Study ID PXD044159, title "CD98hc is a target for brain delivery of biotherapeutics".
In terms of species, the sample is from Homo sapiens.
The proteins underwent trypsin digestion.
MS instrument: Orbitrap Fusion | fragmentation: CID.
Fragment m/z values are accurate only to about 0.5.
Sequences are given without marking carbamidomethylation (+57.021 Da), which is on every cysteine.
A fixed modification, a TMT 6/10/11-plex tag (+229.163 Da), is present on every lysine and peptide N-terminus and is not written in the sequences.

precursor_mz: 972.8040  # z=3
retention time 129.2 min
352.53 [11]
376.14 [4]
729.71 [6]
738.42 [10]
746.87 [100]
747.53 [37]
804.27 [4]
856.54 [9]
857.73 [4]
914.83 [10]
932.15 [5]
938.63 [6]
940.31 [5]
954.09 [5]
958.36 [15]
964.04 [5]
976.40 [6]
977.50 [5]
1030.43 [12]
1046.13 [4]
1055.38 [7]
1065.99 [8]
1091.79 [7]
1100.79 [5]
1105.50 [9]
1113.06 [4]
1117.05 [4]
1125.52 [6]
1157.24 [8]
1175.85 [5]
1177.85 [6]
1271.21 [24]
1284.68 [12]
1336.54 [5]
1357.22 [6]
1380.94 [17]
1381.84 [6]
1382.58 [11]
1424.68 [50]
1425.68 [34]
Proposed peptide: CTITGLTFWDPSCEAEDRGDK
Estimated confidence: good, 90%
Mods: only the fixed ones; Calculated mass: 2915.3835 Da; Error: +2.3 ppm; Protein: Endoglin (ENG, P17813); Residues: 382-402; Taxon: Homo sapiens; Neutral mass: 2915.390 Da; Stretches of unproven order: C1-I3, T4-W9, P11-D17, R18-D20
Peak labels:
352.53 [11] <y4++>
376.14 [4] <y1>
729.71 [6] <?>
738.42 [10] <?>
746.87 [100] <y11++>
747.53 [37] <?>
804.27 [4] <y12++>
856.54 [9] <?>
857.73 [4] <?>
914.83 [10] <?>
932.15 [5] <?>
938.63 [6] <?>
940.31 [5] <?>
954.09 [5] <?>
958.36 [15] <b7-H2O>
964.04 [5] <?>
976.40 [6] <?>
977.50 [5] <?>
1030.43 [12] <?>
1046.13 [4] <?>
1055.38 [7] <?>
1065.99 [8] <?>
1091.79 [7] <?>
1100.79 [5] <?>
1105.50 [9] <b8-H2O>
1113.06 [4] <?>
1117.05 [4] <?>
1125.52 [6] <?>
1157.24 [8] <y18++>
1175.85 [5] <?>
1177.85 [6] <?>
1271.21 [24] <b20++>
1284.68 [12] <?>
1336.54 [5] <?>
1357.22 [6] <?>
1380.94 [17] <?>
1381.84 [6] <?>
1382.58 [11] <?>
1424.68 [50] <b10>
1425.68 [34] <b10 iso1>